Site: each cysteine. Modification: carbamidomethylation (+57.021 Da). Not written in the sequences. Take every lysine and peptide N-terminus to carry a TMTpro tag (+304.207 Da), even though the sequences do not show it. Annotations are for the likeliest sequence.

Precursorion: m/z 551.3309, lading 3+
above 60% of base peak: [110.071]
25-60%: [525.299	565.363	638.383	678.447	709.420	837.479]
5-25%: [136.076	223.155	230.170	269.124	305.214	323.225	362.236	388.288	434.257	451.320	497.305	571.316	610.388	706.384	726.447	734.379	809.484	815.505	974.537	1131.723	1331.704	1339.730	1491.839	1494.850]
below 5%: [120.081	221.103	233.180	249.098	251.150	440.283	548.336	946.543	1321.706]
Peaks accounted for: 451.32: y1 | 565.36: y2 | 678.45: y3 | 815.51: y4 | 362.24: b1 | 525.30: b2 | 638.38: b3 | 709.42: b4 | 837.48: b5 | 974.54: b6 | 548.34: y2-NH3 | 497.31: a2 | 610.39: a3 | 809.48: a5 | 946.54: a6 | 223.16: internal-HL-CO | 251.15: internal-HL | 110.07: Imm-H | 136.08: Imm-Y | 305.21: tag ion
Peptide: GYIAQHLNK [99%]
Modifications: only the fixed ones
Calculated mass: 1650.9703 Da
Mass error: +0.4 ppm
Bonds covered: 8 of 8
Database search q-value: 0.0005
Source protein: Arginine-hydroxylase NDUFAF5, mitochondrial (Ndufaf5, B2GV71)
Species: Rattus norvegicus
Observed mass: 1650.971 Da

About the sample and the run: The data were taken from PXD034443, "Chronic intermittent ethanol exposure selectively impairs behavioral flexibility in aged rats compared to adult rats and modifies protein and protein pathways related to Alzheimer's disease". The material is from Rattus norvegicus. Sample details: material: hippocampus; time: aged (70 weeks old at start); tmt mix: ethanol gavage and water gavage rats; fraction: 13. The digest was prepared with trypsin. Instrument of acquisition: Q Exactive HF.